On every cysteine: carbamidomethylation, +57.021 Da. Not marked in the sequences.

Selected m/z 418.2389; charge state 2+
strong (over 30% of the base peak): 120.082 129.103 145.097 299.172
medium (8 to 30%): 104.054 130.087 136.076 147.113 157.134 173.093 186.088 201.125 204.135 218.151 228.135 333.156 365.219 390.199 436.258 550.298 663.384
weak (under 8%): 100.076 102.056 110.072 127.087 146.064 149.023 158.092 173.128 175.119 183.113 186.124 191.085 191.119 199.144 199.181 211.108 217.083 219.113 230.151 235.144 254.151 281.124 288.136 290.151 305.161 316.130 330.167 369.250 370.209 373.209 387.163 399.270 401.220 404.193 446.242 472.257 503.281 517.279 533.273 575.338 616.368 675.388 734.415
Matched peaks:
Imm-F: 120.082
y1-H2O: 129.103
y1-NH3: 130.087
a2: 145.097
y1: 147.113
internal NA-CO: 158.092
b2: 173.093
internal NA: 186.088
internal AF-CO: 191.119
y2-NH3: 201.125
y2: 218.151
internal AF: 219.113
internal LN: 228.135
internal AFA: 290.151
internal ALN: 299.172
internal NAF: 333.156
y3: 365.219
internal ALNA: 370.209
internal NAFA: 404.193
y4: 436.258
internal LNAF: 446.242
y5-NH3: 533.273
y5: 550.298
y6: 663.384
y7: 734.415
Suggested sequence: TALNAFAK, probability 99%
Mods: none
Elemental formula: C38H62N10O11
Calculated monoisotopic mass: 834.4600 Da
Error: +3.9 ppm
Share of listed intensity explained: 76%
Bond coverage: 7 of 7
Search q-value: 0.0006

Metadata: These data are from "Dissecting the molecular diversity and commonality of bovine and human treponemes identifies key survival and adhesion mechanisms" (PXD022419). Conditions of this sample: material: cell pellet. Enzyme: trypsin. The data come from Q Exactive.